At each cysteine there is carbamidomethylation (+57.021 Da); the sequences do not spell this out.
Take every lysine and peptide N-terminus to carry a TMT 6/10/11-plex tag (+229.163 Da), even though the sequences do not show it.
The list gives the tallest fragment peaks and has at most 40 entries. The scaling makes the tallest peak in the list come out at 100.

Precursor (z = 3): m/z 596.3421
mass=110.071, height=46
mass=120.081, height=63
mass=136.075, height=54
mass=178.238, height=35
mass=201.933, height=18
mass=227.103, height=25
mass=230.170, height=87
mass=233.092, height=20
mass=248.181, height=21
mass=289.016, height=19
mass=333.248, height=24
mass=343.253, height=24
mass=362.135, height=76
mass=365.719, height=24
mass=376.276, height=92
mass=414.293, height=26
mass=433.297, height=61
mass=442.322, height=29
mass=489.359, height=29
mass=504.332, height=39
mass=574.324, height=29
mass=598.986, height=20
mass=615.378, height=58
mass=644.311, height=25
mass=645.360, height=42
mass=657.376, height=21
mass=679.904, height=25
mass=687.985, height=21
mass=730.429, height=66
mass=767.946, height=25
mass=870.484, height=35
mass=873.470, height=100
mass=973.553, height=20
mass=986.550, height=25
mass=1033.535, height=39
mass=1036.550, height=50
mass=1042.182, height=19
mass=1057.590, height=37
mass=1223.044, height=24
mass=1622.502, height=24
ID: AICALDLAPEAGK
Estimated probability: 0.98
Modifications: only the fixed ones | Precursor mass error: -1.1 ppm | From protein: WD repeat-containing protein 54 beta-propeller domain-containing protein (WDR54, A0ABI7YEN1) | Protein's organism: Felis catus | Order not shown by the fragments: A1-I2, L5-D6, P9-E10
What each peak is:
873.470 b6
376.276 y1
230.170 cleaved tag
730.429 y5
433.297 y2
645.360 b4
504.332 y3
1057.590 b8
574.324 b3
414.293 b2
986.550 b7
365.719 y5^2

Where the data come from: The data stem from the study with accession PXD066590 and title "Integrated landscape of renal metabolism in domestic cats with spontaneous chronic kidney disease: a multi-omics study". Species sampled: Felis catus. Sample details: material: kidney medulla. Proteolysis: trypsin. MS instrument: Orbitrap Fusion Lumos.